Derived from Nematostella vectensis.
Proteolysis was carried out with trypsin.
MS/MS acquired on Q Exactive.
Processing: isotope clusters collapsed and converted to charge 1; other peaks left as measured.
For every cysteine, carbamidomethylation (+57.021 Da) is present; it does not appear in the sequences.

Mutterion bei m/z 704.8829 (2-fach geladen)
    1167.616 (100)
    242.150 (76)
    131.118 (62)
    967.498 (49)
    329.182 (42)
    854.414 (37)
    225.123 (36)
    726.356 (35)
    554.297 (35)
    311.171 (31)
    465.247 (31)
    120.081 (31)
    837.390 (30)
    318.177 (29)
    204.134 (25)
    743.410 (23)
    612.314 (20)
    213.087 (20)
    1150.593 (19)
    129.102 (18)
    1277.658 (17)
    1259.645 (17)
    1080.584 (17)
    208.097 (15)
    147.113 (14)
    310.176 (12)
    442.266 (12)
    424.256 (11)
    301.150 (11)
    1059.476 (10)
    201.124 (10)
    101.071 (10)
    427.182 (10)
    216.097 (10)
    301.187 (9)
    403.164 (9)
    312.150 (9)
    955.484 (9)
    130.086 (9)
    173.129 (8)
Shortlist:
  IQSLLQNFFNGK 99%
PTMs: none
Formula: C65H101N17O18
Monoisotopic mass: 1407.7510 Da
Error: +0.1 ppm
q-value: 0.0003
From protein: Heat shock protein 70 (NEMVEDRAFT_v1g195315, A7T144)
Protein positions: 347-358
Protein's organism: Nematostella vectensis
Observed mass: 1407.751 Da
Peak annotations: Q immonium = 101.071, F immonium = 120.081, y1-H2O = 129.102, y1-NH3 = 130.086, y1 = 147.113, int SL-CO = 173.129, int SL = 201.124, y2 = 204.134, int QS = 216.097, b2-NH3 = 225.123, b2 = 242.150, y3-NH3 = 301.150, a3 = 301.187, b3-H2O = 311.171, y3 = 318.177, b3 = 329.182, b4-H2O = 424.256, b4 = 442.266, y4 = 465.247, y5 = 612.314, y6 = 726.356, y7-NH3 = 837.390, y7 = 854.414, y8 = 967.498, y9 = 1080.584, y10-NH3 = 1150.593, y10 = 1167.616, y11-H2O = 1277.658